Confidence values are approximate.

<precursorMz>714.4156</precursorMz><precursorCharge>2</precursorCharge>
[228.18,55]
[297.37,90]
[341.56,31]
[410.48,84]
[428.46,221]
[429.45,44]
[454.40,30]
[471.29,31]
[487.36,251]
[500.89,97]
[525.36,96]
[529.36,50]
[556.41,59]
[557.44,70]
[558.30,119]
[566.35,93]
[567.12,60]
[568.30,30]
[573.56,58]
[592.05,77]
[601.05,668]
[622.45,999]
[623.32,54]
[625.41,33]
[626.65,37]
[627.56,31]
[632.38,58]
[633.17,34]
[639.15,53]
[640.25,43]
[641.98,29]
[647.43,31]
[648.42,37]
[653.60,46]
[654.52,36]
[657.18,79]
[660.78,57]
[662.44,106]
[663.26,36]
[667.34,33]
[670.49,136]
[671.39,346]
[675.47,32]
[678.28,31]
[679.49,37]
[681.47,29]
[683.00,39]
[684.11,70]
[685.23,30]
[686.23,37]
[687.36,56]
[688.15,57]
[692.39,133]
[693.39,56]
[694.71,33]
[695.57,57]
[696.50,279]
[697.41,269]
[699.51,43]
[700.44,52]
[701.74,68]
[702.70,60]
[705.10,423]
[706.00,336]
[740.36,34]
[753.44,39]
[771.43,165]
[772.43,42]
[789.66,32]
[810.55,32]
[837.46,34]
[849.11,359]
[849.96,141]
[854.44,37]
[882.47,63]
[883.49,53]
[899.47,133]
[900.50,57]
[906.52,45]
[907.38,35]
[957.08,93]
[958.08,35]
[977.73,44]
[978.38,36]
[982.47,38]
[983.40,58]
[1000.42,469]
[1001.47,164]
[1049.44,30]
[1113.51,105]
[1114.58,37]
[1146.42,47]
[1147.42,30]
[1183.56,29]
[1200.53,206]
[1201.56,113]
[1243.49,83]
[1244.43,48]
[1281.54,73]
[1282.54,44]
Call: NISITQTNKPALK
Assignment confidence: confident
Precursor mass error: +1.6 ppm
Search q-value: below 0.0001
Species: Bemisia tabaci
Observed mass: 1426.817 Da
What each peak is:
- b(2), 228.18
- y(4) or b(4), 428.46
- y(9)²⁺ or b(9)²⁺, 500.89
- b(5), 529.36
- y(5), 556.41
- y(11)²⁺, 601.05
- y(6), 670.49
- p-H2O²⁺, 705.10
- b(7)-H2O, 740.36
- y(7)-H2O, 753.44
- y(7), 771.43
- y(7) iso1, 772.43
- b(8)-H2O, 854.44
- y(8)-NH3, 882.47
- y(8), 899.47
- y(8) iso1, 900.50
- y(9) or b(9), 1000.42
- y(10), 1113.51
- y(10) iso1, 1114.58
- y(11)-NH3, 1183.56
- y(11), 1200.53
- y(11) iso1, 1201.56
- b(12), 1281.54
- b(12) iso1, 1282.54

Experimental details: Species of origin: Bemisia tabaci. Digest: trypsin. The mass spectrometer used for acquisition was LTQ Orbitrap Velos. Fragment masses are of low resolution, good to about 0.5 m/z.